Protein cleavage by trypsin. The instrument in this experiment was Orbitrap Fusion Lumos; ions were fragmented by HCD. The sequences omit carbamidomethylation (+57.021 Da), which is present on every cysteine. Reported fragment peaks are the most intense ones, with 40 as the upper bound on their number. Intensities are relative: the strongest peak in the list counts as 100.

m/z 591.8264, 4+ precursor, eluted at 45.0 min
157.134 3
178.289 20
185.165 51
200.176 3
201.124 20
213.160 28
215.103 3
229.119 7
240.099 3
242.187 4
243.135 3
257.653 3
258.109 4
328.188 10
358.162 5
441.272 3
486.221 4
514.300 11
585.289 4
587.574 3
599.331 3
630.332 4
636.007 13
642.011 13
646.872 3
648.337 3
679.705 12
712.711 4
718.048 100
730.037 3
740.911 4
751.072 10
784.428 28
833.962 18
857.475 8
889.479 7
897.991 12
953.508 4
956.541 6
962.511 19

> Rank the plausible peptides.
LVDIEQVSSTHAKVTLEPLER
Confidence: confident

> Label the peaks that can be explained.
718.048 y19^3; 185.165 a2; 213.160 b2; 784.428 y14^2; 201.124 internal VT; 962.511 y17^2; 833.962 y15^2; 642.011 y17^3; 679.705 y18^3; 897.991 y16^2; 514.300 y4; 751.072 y20^3; 328.188 b3; 857.475 y7; 229.119 internal DI; 889.479 y16-17^2; 956.541 y8; 358.162 internal DIE; 486.221 internal DIEQ; 740.911 y13^2; 258.109 internal EQ; 243.135 internal IE; 257.653 y4^2; 441.272 b4; 646.872 y11^2; 215.103 internal VD; 587.574 precursor-17^4; 240.099 internal EQ-18

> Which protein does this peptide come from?
DNA-directed RNA polymerase subunit alpha (rpoA, P0A7Z6), residues 13 to 33.

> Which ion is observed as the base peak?
m/z 718.048 is identified as y19^3, representing the last 19 residues (DIEQVSSTHAKVTLEPLER), charge 3+.

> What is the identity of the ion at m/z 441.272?
m/z 441.272 corresponds to b4, i.e. the first 4 residues (LVDI), charge 1+.